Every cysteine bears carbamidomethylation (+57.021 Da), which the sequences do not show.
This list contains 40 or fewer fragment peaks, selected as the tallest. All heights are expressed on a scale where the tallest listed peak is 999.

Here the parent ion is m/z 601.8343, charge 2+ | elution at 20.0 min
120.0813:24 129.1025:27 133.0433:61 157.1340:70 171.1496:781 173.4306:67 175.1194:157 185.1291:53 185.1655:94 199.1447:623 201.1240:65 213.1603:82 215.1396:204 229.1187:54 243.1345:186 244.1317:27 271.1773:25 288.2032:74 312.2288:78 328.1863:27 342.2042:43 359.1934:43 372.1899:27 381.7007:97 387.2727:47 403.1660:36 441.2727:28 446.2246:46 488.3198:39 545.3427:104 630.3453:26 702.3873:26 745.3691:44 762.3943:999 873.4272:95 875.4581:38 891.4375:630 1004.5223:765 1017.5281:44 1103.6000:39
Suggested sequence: VVLECGGTVLR (0.99)
Molecular formula: C51H91N15O16S | Calculated mass: 1201.6489 Da | Precursor error: +4.3 ppm | Explained intensity: 91% | Cleavages seen: 9 of 10 | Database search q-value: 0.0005 | Precursor neutral mass: 1201.654 Da
Explained peaks: 133.0433: imm(C(cam)), 171.1496: a2, 175.1194: y1, 185.1655: int(VL-28), 199.1447: b2, 201.1240: int(TV), 213.1603: int(VL), 215.1396: int(LE-28), 243.1345: int(LE), 271.1773: y2-17, 288.2032: y2, 312.2288: b3, 342.2042: int(VLE), 381.7007: y7^2, 387.2727: y3, 403.1660: int(LEC), 441.2727: b4, 446.2246: y8^2, 488.3198: y4, 545.3427: y5, 745.3691: y7-17, 762.3943: y7, 873.4272: y8-18, 891.4375: y8, 1004.5223: y9, 1103.6000: y10

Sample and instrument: The material is from Arabidopsis thaliana. Sample conditions: strain: T87 cell line; material: cultured cells; genotype: stably expressing 3xFLAG-10xHis-NRPE1 and GFP; extract: anti-FLAG affinity purified Pol V complex; medium: JPL3 medium. Digestion of the proteins employed trypsin. MS2 spectra: HCD, acquired on Q Exactive.